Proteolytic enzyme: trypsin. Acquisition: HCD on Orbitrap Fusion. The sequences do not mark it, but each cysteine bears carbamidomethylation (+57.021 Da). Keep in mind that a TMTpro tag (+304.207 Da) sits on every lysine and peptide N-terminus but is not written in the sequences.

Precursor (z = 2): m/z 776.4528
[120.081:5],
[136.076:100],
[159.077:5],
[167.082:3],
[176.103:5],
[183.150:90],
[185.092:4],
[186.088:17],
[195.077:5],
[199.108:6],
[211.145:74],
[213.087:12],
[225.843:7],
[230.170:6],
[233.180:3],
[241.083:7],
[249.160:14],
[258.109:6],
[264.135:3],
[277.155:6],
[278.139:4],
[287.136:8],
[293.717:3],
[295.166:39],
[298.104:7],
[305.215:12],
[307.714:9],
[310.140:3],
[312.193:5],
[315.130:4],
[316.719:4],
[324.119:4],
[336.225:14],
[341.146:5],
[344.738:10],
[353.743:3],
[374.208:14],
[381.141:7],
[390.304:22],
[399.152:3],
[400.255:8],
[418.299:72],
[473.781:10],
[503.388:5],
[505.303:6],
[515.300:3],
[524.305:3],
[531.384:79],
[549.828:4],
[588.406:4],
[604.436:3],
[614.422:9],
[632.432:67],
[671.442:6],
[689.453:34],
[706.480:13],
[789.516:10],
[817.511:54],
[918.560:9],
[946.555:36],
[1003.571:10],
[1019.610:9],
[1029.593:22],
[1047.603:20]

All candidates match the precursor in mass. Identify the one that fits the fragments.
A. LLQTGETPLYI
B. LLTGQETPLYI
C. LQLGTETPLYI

LLTGQETPLYI, labeled B. Matching the b and y ions to the spectrum gives 7 for A, 9 for B and 6 for C.

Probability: 0.99
Fragment matches: Imm-Y 136.076, TG internal 159.077, PL-CO internal 183.150, GQ internal 186.088, TP internal 199.108, PL internal 211.145, QE internal 258.109, y_2-H2O 277.155, TGQ internal 287.136, y_2 295.166, whole tag 305.215, TPL internal 312.193, GQE internal 315.130, PLY internal 374.208, a_1 390.304, b_1 418.299, a_2 503.388, y_4 505.303, b_2 531.384, a_3 604.436, b_3-H2O 614.422, b_3 632.432, b_4-H2O 671.442, b_4 689.453, a_5 789.516, b_5 817.511, a_6 918.560, b_6 946.555, a_7 1019.610, b_7-H2O 1029.593, b_7 1047.603